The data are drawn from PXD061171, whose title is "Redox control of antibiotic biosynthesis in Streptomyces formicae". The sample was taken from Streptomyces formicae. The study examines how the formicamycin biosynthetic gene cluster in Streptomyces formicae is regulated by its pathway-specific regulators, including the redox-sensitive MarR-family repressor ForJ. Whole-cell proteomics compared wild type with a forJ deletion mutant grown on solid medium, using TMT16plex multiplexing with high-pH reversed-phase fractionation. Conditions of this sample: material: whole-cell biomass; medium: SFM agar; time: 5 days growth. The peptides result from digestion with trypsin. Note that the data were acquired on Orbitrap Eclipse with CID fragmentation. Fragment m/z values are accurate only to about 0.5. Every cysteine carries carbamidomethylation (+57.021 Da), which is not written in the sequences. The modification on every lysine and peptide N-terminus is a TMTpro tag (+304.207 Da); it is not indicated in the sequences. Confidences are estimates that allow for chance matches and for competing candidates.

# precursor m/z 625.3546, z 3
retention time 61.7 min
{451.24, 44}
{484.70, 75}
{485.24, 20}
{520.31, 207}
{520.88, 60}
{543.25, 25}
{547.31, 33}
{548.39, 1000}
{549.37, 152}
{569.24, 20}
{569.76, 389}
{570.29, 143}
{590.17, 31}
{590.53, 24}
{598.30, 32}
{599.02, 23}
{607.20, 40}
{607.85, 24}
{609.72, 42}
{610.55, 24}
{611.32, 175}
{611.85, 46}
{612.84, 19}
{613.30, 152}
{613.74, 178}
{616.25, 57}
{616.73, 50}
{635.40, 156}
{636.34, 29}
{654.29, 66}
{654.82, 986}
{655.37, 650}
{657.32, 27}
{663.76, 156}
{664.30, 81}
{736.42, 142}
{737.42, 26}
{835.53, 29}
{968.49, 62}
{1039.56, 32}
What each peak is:
451.24  y1 +K
548.39  y2 +P
635.40  y3 +S
736.42  y4 +T
835.53  y5 +V
968.49  b7
484.70  b7²⁺
1039.56  b8 +A
520.31  b8²⁺
569.76  b9²⁺ +V
663.76  b11²⁺ +TS
611.32  b10-H2O²⁺
654.82  b11-H2O²⁺
549.37  y2 13C
636.34  y3 13C
737.42  y4 13C
Possible identities:
#1 GYDSAGIAVTSPK, 99%
Elemental formula: C71[13C]14H138N16[15N]4O26
Theoretical neutral mass: 1873.0442 Da
Precursor mass error: -1.2 ppm
Matched intensity: 66%
Protein: Glutamine--fructose-6-phosphate aminotransferase [isomerizing] (glmS, A0A291Q8U9)
Protein positions: 28-40
Taxon: Streptomyces formicae
Observed mass: 1873.042 Da
Residues whose order the peaks leave open: G1-I7